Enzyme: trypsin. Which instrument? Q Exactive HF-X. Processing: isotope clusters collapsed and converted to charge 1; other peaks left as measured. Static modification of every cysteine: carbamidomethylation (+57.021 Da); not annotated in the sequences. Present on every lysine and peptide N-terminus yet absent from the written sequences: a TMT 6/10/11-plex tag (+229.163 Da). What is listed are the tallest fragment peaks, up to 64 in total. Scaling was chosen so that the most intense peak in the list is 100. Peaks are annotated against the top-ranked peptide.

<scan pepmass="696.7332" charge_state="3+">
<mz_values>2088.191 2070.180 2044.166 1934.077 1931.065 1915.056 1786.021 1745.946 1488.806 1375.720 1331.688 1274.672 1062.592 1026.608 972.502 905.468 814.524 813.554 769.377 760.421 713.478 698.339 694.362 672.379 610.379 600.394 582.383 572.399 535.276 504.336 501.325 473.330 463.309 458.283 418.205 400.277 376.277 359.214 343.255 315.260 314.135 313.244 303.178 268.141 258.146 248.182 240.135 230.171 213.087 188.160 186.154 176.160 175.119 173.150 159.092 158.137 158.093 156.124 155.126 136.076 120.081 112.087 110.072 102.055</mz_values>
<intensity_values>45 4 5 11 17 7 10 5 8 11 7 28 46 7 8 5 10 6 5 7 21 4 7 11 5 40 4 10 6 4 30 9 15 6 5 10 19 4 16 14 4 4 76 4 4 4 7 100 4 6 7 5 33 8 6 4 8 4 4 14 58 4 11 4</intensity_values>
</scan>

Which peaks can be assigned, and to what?
175.119 y1 +R; 303.178 y3 +GA; 418.205 y4 +D; 1062.592 y7 +TWK; 1274.672 y9 +PD; 1375.720 y10 +T; 1488.806 y11 +I; 1745.946 y14 +GTV; 343.255 b1 +L; 400.277 b2 +G; 501.325 b3 +T; 600.394 b4 +V; 713.478 b5 +I; 814.524 b6 +T; 1026.608 b8 +PD; 1786.021 b12; 158.093 y1-NH3; 582.383 b4-H2O; 315.260 a1; 473.330 a3; 572.399 a4; 2088.191 p; 213.087 int. PD; 240.135 int. GTV-H2O; 258.146 int. GTV; 314.135 int. TPD; 760.421 int. DTWK; 972.502 int. PDTWKD; 112.087 immonium R-NH3; 159.092 immonium W; 230.171 whole tag

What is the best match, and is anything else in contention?
1. LGTVITPDTWKDGAR | 99%

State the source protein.
Cysteine-rich PDZ-binding protein (CRIPT, Q9P021), residues 10 to 24.

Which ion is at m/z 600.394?
The identity of the m/z 600.394 peak is b4: the first 4 residues (LGTV), charge 1+.